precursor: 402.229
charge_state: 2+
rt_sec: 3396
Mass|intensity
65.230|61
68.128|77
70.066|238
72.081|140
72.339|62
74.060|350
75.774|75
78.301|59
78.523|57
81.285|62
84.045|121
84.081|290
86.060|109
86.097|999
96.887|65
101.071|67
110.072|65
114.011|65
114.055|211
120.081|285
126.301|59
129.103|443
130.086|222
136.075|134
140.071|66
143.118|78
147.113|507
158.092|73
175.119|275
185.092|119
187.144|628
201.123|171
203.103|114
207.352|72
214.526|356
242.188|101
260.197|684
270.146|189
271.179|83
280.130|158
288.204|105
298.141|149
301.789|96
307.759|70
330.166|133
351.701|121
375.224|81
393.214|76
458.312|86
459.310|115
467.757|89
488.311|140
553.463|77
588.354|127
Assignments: 86.097 (immonium L/I); 260.197 (y2); 147.113 (y1); 129.103 (y1-H2O); 74.060 (immonium T); 84.081 (immonium K-NH3); 130.086 (y1-NH3); 114.055 (b1); 298.141 (b3-H2O); 488.311 (y4); 330.166 (internal TLD); 86.060 (a1); 242.188 (y2-H2O); 375.224 (y3)
Assignment: (+42.01)-ATTLDLK (85%); else DSLIDLK (15%)
The evidence is split between these peptides.
Molecular formula: C35H62N8O13; Monoisotopic mass: 802.4436 Da; Intensity explained: 47%; Bonds covered: 5 of 6; Protein match: Coiled-coil domain-containing protein 9 (Ccdc9, Q8VC31); Residues: 2-8; Observed mass: 802.443 Da

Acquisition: The study covers Bos taurus and Mus musculus. The sample: material: retina serial section; section number: 5. Enzyme: trypsin. Acquisition: HCD on Q Exactive HF.